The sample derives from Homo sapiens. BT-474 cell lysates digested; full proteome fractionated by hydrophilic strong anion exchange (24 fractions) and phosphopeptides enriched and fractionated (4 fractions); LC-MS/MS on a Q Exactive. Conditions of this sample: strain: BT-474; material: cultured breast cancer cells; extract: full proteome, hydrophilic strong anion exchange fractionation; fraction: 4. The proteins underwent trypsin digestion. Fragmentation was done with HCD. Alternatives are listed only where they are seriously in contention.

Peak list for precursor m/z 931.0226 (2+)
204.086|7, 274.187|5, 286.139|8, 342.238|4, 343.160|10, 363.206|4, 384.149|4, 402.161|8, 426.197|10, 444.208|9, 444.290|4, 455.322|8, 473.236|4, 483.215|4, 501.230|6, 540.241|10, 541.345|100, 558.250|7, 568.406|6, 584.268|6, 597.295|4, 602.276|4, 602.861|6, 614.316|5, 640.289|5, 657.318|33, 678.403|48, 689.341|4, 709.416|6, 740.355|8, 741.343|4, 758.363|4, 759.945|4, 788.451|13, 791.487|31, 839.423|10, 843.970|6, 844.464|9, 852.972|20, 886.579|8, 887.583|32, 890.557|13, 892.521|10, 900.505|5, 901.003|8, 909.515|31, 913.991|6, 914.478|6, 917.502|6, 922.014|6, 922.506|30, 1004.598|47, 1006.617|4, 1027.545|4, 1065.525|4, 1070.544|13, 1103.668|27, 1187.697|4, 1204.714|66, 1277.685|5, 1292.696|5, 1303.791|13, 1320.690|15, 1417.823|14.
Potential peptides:
1. [Carbamyl]-LEGTNVTVNVLHPGIVR (prob. 0.90)
Mods: carbamylation on the N-terminus
Chemical formula: C81H137N25O25
Bonds covered: 14 of 16
Source protein: Retinol dehydrogenase 14 (RDH14, Q9HBH5)
Protein positions: 235-251
Measured neutral mass: 1860.031 Da
Residues the ladder does not order: G14-I15, V16-R17
Annotated peaks:
mz,ion
274.187,y2 +VR
444.290,y4 +GI
541.345,y5 +P
678.403,y6 +H
791.487,y7 +L
890.557,y8 +V
1004.598,y9 +N
1103.668,y10 +V
1204.714,y11 +T
602.861,y11^2
1303.791,y12 +V
1417.823,y13 +N
709.416,y13^2
759.945,y14^2 +T
788.451,y15^2 +G
852.972,y16^2 +E
286.139,b2 +[Carbamyl]-LE
343.160,b3 +G
444.208,b4 +T
558.250,b5 +N
657.318,b6 +V
758.363,b7 +T
1070.544,b10 +VNV
1320.690,b12 +LH
1187.697,y11-NH3
844.464,y16-NH3^2
426.197,b4-H2O
540.241,b5-H2O
640.289,b6-NH3
740.355,b7-H2O
741.343,b7-NH3
839.423,b8-H2O
1292.696,a12
922.014,prec-H2O^2
922.506,prec-NH3^2
402.161,int(EGTN)